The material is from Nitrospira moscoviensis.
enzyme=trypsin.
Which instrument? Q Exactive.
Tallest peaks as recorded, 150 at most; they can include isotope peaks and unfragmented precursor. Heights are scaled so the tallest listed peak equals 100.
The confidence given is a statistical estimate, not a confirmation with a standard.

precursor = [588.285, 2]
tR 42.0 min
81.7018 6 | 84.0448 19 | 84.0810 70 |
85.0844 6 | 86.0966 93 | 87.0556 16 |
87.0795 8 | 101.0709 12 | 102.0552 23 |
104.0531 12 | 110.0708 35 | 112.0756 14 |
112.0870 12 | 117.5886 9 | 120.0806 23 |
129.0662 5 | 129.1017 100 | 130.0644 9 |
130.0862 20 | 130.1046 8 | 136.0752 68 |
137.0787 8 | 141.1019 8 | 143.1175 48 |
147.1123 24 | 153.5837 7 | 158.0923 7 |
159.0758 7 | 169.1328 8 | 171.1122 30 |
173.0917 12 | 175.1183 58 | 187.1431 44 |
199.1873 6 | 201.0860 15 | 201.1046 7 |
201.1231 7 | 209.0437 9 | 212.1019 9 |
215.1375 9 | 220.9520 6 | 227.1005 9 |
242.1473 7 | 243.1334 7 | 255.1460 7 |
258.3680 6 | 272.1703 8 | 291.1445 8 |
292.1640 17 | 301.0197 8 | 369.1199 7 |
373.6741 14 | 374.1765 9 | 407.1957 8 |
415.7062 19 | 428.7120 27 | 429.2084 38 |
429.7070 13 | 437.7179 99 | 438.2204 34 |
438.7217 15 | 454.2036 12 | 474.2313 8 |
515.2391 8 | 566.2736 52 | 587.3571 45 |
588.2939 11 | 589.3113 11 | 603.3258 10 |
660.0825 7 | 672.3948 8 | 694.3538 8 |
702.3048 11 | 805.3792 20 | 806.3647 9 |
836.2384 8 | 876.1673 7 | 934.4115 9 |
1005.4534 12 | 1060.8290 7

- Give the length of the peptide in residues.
  Length: 11 residues.

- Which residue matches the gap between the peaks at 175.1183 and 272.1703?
  Delta = 97.0520; match: proline (P) (residue mass 97.0528).

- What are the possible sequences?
  GIAESDIMSPR (90%)

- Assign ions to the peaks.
  imm. E-H2O 84.0448, imm. L/I 86.0966, imm. E 102.0552, imm. M 104.0531, imm. R-NH3 112.0870, a2 143.1175, y1-NH3 158.0923, b2 171.1122, y1 175.1183, b3 242.1473, y2-NH3 255.1460, y2 272.1703, y5 603.3258, y7 805.3792, y8 934.4115, y9 1005.4534

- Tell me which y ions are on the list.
  y1, y2, y5, y7, y8 and y9.

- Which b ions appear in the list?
  b2 and b3.

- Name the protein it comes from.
  Phosphoenolpyruvate synthase (ppsA, A0A0K2G7D9), residues 589 to 599.